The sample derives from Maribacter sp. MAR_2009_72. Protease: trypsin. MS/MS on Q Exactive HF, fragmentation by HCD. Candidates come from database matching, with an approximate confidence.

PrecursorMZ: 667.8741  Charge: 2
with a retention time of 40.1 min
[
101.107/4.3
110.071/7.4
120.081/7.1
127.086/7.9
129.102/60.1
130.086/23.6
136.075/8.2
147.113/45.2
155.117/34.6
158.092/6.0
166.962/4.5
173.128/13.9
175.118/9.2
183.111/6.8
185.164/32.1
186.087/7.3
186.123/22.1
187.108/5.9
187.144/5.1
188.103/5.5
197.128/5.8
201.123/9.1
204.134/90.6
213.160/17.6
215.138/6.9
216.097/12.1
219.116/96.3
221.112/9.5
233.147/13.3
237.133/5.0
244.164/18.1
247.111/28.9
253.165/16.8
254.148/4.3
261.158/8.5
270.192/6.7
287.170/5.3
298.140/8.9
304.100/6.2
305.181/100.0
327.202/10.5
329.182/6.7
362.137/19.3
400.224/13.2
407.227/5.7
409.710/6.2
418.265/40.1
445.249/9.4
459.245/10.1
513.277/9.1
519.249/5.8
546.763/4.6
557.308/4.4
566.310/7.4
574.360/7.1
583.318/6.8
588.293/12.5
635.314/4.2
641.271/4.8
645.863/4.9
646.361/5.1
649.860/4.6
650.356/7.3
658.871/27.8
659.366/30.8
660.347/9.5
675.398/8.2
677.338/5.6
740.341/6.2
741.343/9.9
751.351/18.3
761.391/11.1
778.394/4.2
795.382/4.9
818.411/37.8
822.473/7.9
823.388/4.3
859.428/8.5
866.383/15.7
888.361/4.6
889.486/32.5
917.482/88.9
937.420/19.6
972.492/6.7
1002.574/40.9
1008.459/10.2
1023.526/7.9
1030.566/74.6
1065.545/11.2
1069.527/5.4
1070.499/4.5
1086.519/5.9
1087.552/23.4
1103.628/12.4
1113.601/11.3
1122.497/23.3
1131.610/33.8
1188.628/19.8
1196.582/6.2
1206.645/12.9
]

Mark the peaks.
| m/z | ion |
|---|---|
| 305.181 | y3+ |
| 204.134 | y2+ |
| 917.482 | b8+ |
| 1030.566 | b9+ |
| 129.102 | y1-H2O+ |
| 147.113 | y1+ |
| 1002.574 | a9+ |
| 418.265 | y4+ |
| 818.411 | b7+ |
| 1131.610 | b10+ |
| 889.486 | a8+ |
| 185.164 | int VL-CO |
| 659.366 | precursor-NH3++ |
| 658.871 | precursor-H2O++ |
| 130.086 | y1-NH3+ |
| 186.123 | y2-H2O+ |
| 1188.628 | b11+ |
| 213.160 | int VL |
| 253.165 | b2-NH3+ |
| 1113.601 | b10-H2O+ |
| 761.391 | b6+ |
| 459.245 | b8++ |
| 660.347 | b5+ |
| 513.277 | b4+ |
| 675.398 | y7+ |
| 822.473 | y8+ |
| 566.310 | b10++ |
| 120.081 | F immonium |
| 574.360 | y6+ |
| 215.138 | int LT |
| 270.192 | b2+ |
| 409.710 | b7++ |
| 187.108 | y2-NH3+ |
| 197.128 | int LT-H2O |
| 287.170 | y3-H2O+ |
| 187.144 | int LT-CO |
| 557.308 | b10-H2O++ |
| 101.107 | K immonium |

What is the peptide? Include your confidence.
- IRNEFTGVLTGK, confident

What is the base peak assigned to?
You are looking at y3+ at m/z 305.181, which corresponds to the last 3 residues (TGK), charge 1+.

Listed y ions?
y1, y2, y3, y4, y6, y7 and y8.

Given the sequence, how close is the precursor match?
We calculate m/z 667.8750, so the error is -1.3 ppm.

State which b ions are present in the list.
b2, b4, b5, b6, b7, b8, b9, b10 and b11.